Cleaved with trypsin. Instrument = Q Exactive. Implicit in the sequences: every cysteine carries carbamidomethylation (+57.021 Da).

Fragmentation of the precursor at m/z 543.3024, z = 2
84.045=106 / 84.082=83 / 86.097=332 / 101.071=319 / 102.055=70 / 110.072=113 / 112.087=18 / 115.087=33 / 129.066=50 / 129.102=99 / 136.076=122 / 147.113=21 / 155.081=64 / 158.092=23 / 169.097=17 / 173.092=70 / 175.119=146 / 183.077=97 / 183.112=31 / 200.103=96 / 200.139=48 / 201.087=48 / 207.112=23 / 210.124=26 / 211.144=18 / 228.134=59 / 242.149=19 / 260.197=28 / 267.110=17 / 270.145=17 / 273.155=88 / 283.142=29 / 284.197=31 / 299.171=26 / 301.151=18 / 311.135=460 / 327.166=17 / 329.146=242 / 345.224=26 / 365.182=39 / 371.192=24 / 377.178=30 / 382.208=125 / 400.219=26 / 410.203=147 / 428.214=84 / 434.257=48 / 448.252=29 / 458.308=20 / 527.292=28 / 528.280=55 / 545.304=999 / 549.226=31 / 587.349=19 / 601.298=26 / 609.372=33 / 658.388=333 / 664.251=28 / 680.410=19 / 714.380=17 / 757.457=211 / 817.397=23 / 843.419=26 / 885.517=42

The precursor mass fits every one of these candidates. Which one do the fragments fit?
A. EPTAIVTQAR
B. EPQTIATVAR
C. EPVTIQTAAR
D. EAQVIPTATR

Best fit: D
Totals of matched b and y ions: 1 for A, 2 for B, 1 for C and 10 for D.

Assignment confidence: almost certain, 99%
Labelled peaks:
84.045  immonium E-18
86.097  immonium L/I
101.071  immonium Q
102.055  a1
112.087  immonium R-17
158.092  y1-17
173.092  a2
175.119  y1
183.077  b2-18
200.103  internal AQ
200.139  internal QV-28
201.087  b2
211.144  internal IP
228.134  internal QV
270.145  internal PTA
273.155  y5^2
299.171  internal AQV
301.151  a3
311.135  b3-18
329.146  b3
371.192  internal PTAT
400.219  a4
410.203  b4-18
428.214  b4
434.257  y8-18^2
448.252  y4
527.292  y5-18
528.280  y5-17
545.304  y5
658.388  y6
757.457  y7
885.517  y8